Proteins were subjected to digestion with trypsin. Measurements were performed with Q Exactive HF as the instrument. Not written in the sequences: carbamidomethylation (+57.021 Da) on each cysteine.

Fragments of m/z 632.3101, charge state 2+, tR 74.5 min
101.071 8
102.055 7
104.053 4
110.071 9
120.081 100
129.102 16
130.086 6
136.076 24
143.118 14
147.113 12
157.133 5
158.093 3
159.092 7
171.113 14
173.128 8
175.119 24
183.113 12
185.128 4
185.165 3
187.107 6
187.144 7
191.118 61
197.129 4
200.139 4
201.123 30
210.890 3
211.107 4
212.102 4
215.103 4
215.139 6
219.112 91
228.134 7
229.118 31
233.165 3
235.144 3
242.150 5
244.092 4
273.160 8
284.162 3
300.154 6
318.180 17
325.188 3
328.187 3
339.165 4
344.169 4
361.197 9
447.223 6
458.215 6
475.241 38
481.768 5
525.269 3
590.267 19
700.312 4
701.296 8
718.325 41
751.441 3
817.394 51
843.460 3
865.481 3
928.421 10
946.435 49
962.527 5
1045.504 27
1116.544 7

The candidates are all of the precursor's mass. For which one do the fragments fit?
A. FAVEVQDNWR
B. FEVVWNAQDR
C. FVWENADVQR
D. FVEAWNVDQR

FAVEVQDNWR, labeled A. Matching b and y ions: 12 for A, 2 for B, 2 for C and 4 for D.

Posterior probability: 99%
Peak annotations: imm(F) = 120.081, b2 = 219.112, a2 = 191.118, y6 = 817.394, y7 = 946.435, y5 = 718.325, y3 = 475.241, internal VE = 229.118, internal VE-CO = 201.123, y8 = 1045.504, y1 = 175.119, y4 = 590.267, b3 = 318.180, internal AV = 171.113, internal AV-CO = 143.118, y7-H2O = 928.421, y2 = 361.197, y5-NH3 = 701.296, imm(Q) = 101.071, imm(W) = 159.092, imm(E) = 102.055, y9 = 1116.544, internal VQ = 228.134, b4 = 447.223, internal AVE = 300.154, y3-NH3 = 458.215, y2-NH3 = 344.169, internal VE-H2O = 211.107, internal VQ-CO = 200.139, y5-H2O = 700.312, internal QD = 244.092, y1-NH3 = 158.093, internal VEV = 328.187